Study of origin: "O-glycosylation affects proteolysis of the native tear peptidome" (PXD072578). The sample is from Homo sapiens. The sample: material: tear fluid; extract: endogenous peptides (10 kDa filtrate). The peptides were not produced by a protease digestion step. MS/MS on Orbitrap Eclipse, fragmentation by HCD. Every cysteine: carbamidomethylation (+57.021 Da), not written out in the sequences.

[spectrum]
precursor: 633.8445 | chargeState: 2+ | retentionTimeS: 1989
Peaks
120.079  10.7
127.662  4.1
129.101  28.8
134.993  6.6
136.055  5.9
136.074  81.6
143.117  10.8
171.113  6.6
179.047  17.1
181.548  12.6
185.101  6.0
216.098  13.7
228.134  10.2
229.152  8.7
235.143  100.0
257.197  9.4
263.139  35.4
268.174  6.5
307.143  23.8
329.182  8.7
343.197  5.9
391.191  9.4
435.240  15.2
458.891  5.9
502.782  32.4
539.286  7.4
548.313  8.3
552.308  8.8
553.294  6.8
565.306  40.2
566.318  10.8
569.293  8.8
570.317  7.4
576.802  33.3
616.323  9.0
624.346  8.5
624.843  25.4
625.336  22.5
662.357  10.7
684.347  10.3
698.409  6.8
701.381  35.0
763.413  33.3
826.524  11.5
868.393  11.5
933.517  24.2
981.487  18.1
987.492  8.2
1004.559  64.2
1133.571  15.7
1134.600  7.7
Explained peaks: 179.047: y1, 307.143: y2, 435.240: y3, 548.313: y4, 662.357: y5, 763.413: y6, 933.517: y8, 1004.559: y9, 502.782: y9++, 552.308: y10++, 263.139: b2, 391.191: b4, 235.143: a2, 624.843: parent-H2O++, 625.336: parent-NH3++, 143.117: internal-VA-CO, 171.113: internal-VA, 216.098: internal-TN, 228.134: internal-NL, 257.197: internal-KK, 329.182: internal-ITN, 343.197: internal-AGIT, 136.074: imm Y
Likeliest peptide: YVAGITNLKKC
Estimated confidence: very strong
Could also be: none
Mods: only the fixed ones; Formula: C56H95N15O16S; Calculated mass: 1265.6802 Da; Error: -4.5 ppm; Organism: Homo sapiens; Measured neutral mass: 1265.674 Da; Residues the ladder does not order: none